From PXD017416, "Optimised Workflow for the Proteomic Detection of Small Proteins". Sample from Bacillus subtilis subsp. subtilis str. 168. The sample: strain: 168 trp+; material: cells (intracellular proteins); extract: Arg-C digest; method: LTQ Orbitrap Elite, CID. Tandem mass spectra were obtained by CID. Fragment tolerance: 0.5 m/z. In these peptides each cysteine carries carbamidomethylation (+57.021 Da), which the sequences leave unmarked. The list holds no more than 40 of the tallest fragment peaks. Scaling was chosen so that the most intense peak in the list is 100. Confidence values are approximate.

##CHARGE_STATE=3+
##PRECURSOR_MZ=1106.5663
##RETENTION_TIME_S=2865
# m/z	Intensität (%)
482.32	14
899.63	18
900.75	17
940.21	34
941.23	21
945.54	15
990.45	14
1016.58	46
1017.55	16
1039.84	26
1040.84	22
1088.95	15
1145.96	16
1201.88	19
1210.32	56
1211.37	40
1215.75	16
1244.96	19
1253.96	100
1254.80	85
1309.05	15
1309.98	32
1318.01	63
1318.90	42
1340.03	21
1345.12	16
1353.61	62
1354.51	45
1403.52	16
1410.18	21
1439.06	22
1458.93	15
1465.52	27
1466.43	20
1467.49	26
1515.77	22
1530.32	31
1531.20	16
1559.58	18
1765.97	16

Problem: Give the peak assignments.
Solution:
  945.54 y8+
  1016.58 y9+
  1215.75 y11+
  1458.93 y13+
  1515.77 y14+
  1765.97 y16+
  990.45 y18++
  1039.84 y19++
  1088.95 y20++
  1145.96 y21++
  1210.32 y23++
  1253.96 y24++
  1318.01 y25++
  1353.61 y26++
  1410.18 y27++
  1467.49 y28++
  1559.58 y30++
  899.63 b9+
  1340.03 b14+
  1439.06 b15+
  1465.52 b29++
  482.32 b5-H2O+
  940.21 y27+++ or y17++
  1309.05 b26++ or y25-H2O++
  1017.55 y9+ isotope

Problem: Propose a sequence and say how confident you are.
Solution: SIALDLAKSGANVVVNYSGNEAKANEVVDEIK 0.99

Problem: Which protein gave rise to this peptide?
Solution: 3-oxoacyl-[acyl-carrier-protein] reductase FabG (fabG, P51831), residues 19 to 50.